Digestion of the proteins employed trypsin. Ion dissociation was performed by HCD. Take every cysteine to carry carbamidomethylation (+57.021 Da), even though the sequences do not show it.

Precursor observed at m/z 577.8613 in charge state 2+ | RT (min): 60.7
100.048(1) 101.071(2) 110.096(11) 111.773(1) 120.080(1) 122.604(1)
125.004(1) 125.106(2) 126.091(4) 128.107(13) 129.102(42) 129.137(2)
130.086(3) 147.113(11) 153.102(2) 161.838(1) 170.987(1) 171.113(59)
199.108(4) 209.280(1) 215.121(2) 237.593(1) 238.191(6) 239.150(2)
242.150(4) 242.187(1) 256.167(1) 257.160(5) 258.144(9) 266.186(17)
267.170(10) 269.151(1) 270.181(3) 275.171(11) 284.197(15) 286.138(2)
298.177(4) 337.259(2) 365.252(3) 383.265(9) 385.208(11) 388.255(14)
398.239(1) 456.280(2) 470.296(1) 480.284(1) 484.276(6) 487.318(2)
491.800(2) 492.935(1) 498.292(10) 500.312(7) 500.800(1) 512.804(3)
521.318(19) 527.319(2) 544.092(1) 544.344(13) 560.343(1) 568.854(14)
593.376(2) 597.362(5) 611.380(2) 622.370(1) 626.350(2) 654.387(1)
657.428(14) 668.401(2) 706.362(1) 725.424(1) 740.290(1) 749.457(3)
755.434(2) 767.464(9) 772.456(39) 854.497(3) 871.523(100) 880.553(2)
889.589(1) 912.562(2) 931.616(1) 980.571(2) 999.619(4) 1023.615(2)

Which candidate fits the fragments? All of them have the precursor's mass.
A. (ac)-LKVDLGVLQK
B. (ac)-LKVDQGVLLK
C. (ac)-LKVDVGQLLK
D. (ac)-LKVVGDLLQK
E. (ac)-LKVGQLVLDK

A fits best.

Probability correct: 99%
Marked peaks: Imm-Q 101.071 | a1+ 128.107 | y1-H2O+ 129.102 | y1-NH3+ 130.086 | y1+ 147.113 | int(LG) 171.113 | int(LQ) 242.150 | y2-H2O+ 257.160 | y2-NH3+ 258.144 | b2-H2O+ 266.186 | b2-NH3+ 267.170 | int(LGV) 270.181 | y2+ 275.171 | b2+ 284.197 | int(DLG) 286.138 | b3-H2O+ 365.252 | b3+ 383.265 | int(VDLG) 385.208 | y3+ 388.255 | int(GVLQ) 398.239 | int(KVDL) 456.280 | y4-NH3+ 470.296 | b4-H2O+ 480.284 | y4+ 487.318 | y9-NH3++ 491.800 | b4+ 498.292 | y9++ 500.312 | y5-NH3+ 527.319 | y5+ 544.344 | precursor-H2O++ 568.854 | b5+ 611.380 | y6+ 657.428 | b6+ 668.401 | b7-H2O+ 749.457 | y7-NH3+ 755.434 | b7+ 767.464 | y7+ 772.456 | y8-NH3+ 854.497 | y8+ 871.523 | b8+ 880.553 | y9+ 999.619